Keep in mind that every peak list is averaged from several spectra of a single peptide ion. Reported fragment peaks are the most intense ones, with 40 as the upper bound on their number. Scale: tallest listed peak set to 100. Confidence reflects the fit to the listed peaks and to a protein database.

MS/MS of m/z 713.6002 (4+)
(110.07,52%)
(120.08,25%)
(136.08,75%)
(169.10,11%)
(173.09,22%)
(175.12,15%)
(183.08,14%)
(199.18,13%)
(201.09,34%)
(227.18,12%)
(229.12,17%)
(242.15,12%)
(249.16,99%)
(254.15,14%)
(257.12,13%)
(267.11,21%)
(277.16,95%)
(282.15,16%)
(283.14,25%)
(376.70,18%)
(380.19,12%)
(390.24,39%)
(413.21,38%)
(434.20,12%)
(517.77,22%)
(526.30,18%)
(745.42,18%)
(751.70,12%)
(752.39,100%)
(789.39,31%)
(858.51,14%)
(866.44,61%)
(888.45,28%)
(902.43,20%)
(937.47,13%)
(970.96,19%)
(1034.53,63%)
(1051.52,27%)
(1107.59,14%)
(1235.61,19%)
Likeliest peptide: EAVEAVLAQHGLADC(+57.02)VHYVGQAVSGDR, 90%
Mods: carbamidomethylation on C15
Chemical formula: C121H191N37O41S
Theoretical neutral mass: 2850.3719 Da
Explained intensity: 34%
Backbone bonds with an ion: 9 of 26
Fragment ions:
- imm H, 110.07
- imm Y, 136.08
- a2, 173.09
- y1, 175.12
- b2-H2O, 183.08
- b2, 201.09
- int GLA, 242.15
- int GQA, 257.12
- b3-H2O, 282.15
- y4, 434.20
- y21³⁺, 751.70
- y8, 789.39
- y9, 888.45
- y17²⁺, 902.43
- y18²⁺, 970.96
- y10, 1051.52

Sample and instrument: The material is from Escherichia coli. Spectra were acquired by HCD fragmentation.